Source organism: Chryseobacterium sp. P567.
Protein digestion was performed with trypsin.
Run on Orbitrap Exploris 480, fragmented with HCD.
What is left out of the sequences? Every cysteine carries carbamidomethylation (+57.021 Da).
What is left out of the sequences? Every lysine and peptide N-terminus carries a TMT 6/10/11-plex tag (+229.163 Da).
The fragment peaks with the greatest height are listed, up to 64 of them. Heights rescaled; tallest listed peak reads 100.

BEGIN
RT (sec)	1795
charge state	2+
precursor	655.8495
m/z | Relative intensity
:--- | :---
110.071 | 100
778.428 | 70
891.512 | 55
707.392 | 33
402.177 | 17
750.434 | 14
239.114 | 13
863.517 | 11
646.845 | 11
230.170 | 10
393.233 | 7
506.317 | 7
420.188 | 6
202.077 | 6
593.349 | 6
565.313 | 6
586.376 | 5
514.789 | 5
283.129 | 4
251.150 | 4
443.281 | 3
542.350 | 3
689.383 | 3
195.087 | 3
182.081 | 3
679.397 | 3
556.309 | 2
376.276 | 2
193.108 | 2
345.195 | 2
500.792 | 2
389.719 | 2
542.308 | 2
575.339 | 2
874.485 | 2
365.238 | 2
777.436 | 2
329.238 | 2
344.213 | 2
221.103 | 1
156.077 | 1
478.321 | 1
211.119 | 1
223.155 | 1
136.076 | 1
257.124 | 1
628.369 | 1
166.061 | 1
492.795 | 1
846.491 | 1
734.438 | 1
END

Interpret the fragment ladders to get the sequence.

Precursor (2+) at m/z 655.8495: neutral mass 1309.684 Da.

y series, read from the C-terminus, beginning at water plus a proton (19.018):
y1 182.081: +163.063 = Y
y2 283.129: +101.048 = T
y3 420.188: +137.059 = H
From the final y ion to the whole peptide (MH+): 890.50 = an unassigned stretch

We read the b series from the N-terminus, starting from a proton (1.007):
b1 393.233: +392.226 = Y with the terminal +229.16
b2 506.317: +113.084 = L/I
b3 593.349: +87.032 = S
b4 707.392: +114.043 = N
b5 778.428: +71.036 = A
b6 891.512: +113.084 = L/I
Last b ion to MH+ minus water: 401.17 = an unassigned stretch

Match: YLSNALHTY, calculated mass 1309.687 Da. Telling L from I takes more than these masses.

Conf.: very strong
Identified fragments: 110.07 -> immonium H, 136.08 -> immonium Y, 182.08 -> y1, 211.12 -> int. HT-28, 221.10 -> int. HT-18, 223.16 -> int. LH-28, 230.17 -> cleaved tag, 239.11 -> int. HT, 251.15 -> int. LH, 283.13 -> y2, 365.24 -> a1, 393.23 -> b1, 402.18 -> y3-18, 420.19 -> y3, 478.32 -> a2, 506.32 -> b2, 514.79 -> b7^2, 556.31 -> b8-18^2, 565.31 -> b8^2, 575.34 -> b3-18, 593.35 -> b3, 646.85 -> prec-18^2, 679.40 -> a4, 689.38 -> b4-18, 707.39 -> b4, 750.43 -> a5, 778.43 -> b5, 863.52 -> a6, 874.49 -> b6-17, 891.51 -> b6